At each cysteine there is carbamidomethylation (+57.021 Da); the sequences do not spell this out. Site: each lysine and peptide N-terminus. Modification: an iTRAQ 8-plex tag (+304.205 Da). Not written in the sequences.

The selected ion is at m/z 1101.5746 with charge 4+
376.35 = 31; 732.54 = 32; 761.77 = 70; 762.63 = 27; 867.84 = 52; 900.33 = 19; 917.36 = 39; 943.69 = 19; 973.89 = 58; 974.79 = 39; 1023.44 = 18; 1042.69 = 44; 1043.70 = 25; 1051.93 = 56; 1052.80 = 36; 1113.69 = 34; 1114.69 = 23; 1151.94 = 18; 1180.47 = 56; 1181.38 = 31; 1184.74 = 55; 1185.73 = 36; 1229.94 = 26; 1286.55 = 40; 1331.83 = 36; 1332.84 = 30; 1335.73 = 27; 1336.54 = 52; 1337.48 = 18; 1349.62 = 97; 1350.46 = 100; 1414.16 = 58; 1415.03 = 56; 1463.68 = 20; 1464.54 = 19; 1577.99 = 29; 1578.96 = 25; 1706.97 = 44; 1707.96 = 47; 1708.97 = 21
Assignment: ALQDPNVAAFM[Oxidation]VEPIQGEAGVIVPDPGYLTGVRELCTR, fairly high
Monoisotopic mass: 4402.2608 Da; Precursor error: +1.9 ppm; Share of listed intensity explained: 73%; Cleavages seen: 15 of 37; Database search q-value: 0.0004; From protein: Ornithine aminotransferase, mitochondrial (Oat, P04182); Measured neutral mass: 4402.269 Da
Labelled peaks:
761.77	y13(2+)
917.36	y16(2+)
973.89	y17(2+)
1051.93	y19(2+)
1349.62	y25(2+)
1414.16	y26(2+)
1463.68	y27(2+)
376.35	b1
732.54	b4
943.69	b6
1042.69	b7
1113.69	b8
1184.74	b9
1331.83	b10
1577.99	b12
1706.97	b13
1229.94	b21(2+)
1286.55	b22(2+)
1335.73	b23(2+)
867.84	y24(3+) or y15(2+)
1023.44	y18(2+) or b16(2+)
1151.94	y21(2+) or b19(2+)
1180.47	y22(2+) or b20(2+)
1043.70	b7 isotope
1114.69	b8 isotope
1185.73	b9 isotope
1332.84	b10 isotope
1578.96	b12 isotope
1707.96	b13 isotope

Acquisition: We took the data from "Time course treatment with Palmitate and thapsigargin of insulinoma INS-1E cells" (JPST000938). Taxon: Rattus rattus. Experimental condition: material: INS-1E insulinoma cells; strain: INS-1E. Proteins were digested with trypsin. Instrument: LTQ Orbitrap Velos (fragmentation by CID). The fragment scans are low resolution (about ±0.5 m/z).